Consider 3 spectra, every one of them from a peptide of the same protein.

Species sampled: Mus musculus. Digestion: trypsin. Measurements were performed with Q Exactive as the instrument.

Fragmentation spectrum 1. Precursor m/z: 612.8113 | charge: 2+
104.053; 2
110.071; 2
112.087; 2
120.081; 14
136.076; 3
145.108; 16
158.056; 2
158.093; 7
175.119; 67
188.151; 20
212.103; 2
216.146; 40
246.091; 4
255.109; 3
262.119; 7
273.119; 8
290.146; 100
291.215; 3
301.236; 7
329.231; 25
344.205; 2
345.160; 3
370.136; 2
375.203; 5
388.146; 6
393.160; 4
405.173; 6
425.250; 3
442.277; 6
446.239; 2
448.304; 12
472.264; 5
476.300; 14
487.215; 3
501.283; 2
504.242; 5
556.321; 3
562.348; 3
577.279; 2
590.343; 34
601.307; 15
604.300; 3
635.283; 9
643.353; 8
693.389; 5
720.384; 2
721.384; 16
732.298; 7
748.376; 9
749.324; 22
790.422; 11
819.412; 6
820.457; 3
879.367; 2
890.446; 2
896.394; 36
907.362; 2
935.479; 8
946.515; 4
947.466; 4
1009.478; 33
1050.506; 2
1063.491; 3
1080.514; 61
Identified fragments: 175.119 (y1) | 290.146 (y2) | 405.173 (y3) | 504.242 (y4) | 635.283 (y5) | 749.324 (y6) | 896.394 (y7) | 1009.478 (y8) | 216.146 (b1) | 329.231 (b2) | 476.300 (b3) | 590.343 (b4) | 721.384 (b5) | 820.457 (b6) | 935.479 (b7) | 1050.506 (b8) | 158.093 (y1-NH3) | 273.119 (y2-NH3) | 388.146 (y3-NH3) | 487.215 (y4-NH3) | 732.298 (y6-NH3) | 879.367 (y7-NH3) | 188.151 (a1) | 301.236 (a2) | 448.304 (a3) | 562.348 (a4) | 693.389 (a5) | 604.300 (parent-NH3^2) | 246.091 (int(NM)) | 262.119 (int(FN)) | 345.160 (int(NMV)) | 375.203 (int(LFN)) | 393.160 (int(FNM)) | 104.053 (Imm-M) | 112.087 (Imm-R-NH3) | 120.081 (Imm-F) | 145.108 (intact tag)
Interpretation: [iTRAQ4plex]-ALFNMVDDR
Reliability: almost certain, 99%

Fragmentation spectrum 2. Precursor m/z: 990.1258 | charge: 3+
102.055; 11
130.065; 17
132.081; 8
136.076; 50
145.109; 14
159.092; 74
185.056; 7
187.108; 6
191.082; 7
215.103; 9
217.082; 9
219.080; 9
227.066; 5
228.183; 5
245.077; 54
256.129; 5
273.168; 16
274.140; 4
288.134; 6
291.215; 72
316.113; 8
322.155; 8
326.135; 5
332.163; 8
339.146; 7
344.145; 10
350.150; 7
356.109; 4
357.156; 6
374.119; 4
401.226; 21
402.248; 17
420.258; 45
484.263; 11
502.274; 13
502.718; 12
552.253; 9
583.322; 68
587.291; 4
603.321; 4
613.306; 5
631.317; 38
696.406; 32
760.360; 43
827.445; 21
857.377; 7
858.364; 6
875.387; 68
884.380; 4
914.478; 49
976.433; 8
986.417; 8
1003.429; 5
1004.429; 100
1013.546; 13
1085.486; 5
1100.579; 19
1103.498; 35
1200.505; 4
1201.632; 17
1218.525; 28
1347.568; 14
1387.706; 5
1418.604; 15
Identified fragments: 291.215 (y1) | 420.258 (y2) | 583.322 (y3) | 696.406 (y4) | 827.445 (y5) | 914.478 (y6) | 1013.546 (y7) | 1100.579 (y8) | 1201.632 (y9) | 1387.706 (y10) | 273.168 (b1) | 401.226 (b2) | 502.274 (b3) | 631.317 (b4) | 760.360 (b5) | 875.387 (b6) | 1004.429 (b7) | 1103.498 (b8) | 1218.525 (b9) | 1347.568 (b10) | 1418.604 (b11) | 402.248 (y2-H2O) | 484.263 (b3-H2O) | 613.306 (b4-H2O) | 857.377 (b6-H2O) | 858.364 (b6-NH3) | 986.417 (b7-H2O) | 1085.486 (b8-H2O) | 1200.505 (b9-H2O) | 603.321 (a4) | 976.433 (a7) | 187.108 (int(SV)) | 215.103 (int(VD)) | 217.082 (int(ED-CO)) | 219.080 (int(SM)) | 227.066 (int(ED-H2O)) | 245.077 (int(ED)) | 256.129 (int(SVS-H2O)) | 274.140 (int(SVS)) | 288.134 (int(WT)) | 316.113 (int(DEA)) | 322.155 (int(YW-CO)) | 326.135 (int(DEV-H2O)) | 332.163 (int(SML)) | 344.145 (int(DEV)) | 350.150 (int(YW)) | 356.109 (int(EED-H2O)) | 374.119 (int(EED)) | 102.055 (Imm-E) | 136.076 (Imm-Y) | 159.092 (Imm-W) | 145.109 (intact tag)
Interpretation: [iTRAQ4plex]-QQTEEDEVDEAYWTSVSMLYEK[iTRAQ4plex]
Reliability: almost certain, 99%

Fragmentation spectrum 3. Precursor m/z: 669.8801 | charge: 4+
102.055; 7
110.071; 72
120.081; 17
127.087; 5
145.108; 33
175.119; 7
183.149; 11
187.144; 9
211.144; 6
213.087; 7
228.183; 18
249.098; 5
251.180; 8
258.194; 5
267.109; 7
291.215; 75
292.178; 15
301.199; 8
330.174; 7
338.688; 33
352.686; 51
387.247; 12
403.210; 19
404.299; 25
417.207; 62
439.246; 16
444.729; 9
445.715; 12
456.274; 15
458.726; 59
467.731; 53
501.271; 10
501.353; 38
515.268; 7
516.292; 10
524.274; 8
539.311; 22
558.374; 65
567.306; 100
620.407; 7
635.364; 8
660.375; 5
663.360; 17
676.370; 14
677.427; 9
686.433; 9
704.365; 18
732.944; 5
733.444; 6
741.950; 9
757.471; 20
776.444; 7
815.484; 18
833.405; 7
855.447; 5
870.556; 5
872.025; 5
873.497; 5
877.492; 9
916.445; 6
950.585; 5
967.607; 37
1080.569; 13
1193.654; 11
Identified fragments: 291.215 (y1) | 404.299 (y2) | 501.353 (y3) | 251.180 (y3^2) | 558.374 (y4) | 686.433 (y5) | 757.471 (y6) | 870.556 (y7) | 967.607 (y8) | 620.407 (y9^2) | 677.427 (y10^2) | 741.950 (y11^2) | 815.484 (y12^2) | 872.025 (y13^2) | 292.178 (b1) | 439.246 (b2) | 567.306 (b3) | 704.365 (b4) | 352.686 (b4^2) | 833.405 (b5) | 417.207 (b5^2) | 467.731 (b6^2) | 524.274 (b7^2) | 855.447 (b11^2) | 1193.654 (b18^2) | 950.585 (y8-NH3) | 732.944 (y11-H2O^2) | 916.445 (b6-H2O) | 458.726 (b6-H2O^2) | 515.268 (b7-H2O^2) | 539.311 (a3) | 676.370 (a4) | 183.149 (int(PL-CO)) | 211.144 (int(PL)) | 249.098 (int(HE-H2O)) | 267.109 (int(HE)) | 387.247 (int(NK[iTRAQ4plex])) | 516.292 (int(ENK[iTRAQ4plex])) | 663.360 (int(FENK[iTRAQ4plex])) | 102.055 (Imm-E) | 110.071 (Imm-H) | 120.081 (Imm-F) | 145.108 (intact tag) | 733.444 (y11-H2O^2 isotope)
Interpretation: [iTRAQ4plex]-FFQHETLFENK[iTRAQ4plex]PLAQGPLK[iTRAQ4plex]
Reliability: almost certain, 99%

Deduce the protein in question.
Cytosolic 5'-nucleotidase 1B (Nt5c1b, Q91YE9).

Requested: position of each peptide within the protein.
QQTEEDEVDEAYWTSVSMLYEK (232-253), ALFNMVDDR (277-285), FFQHETLFENKPLAQGPLK (450-468).

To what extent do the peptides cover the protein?
50 out of 573 residues (9%).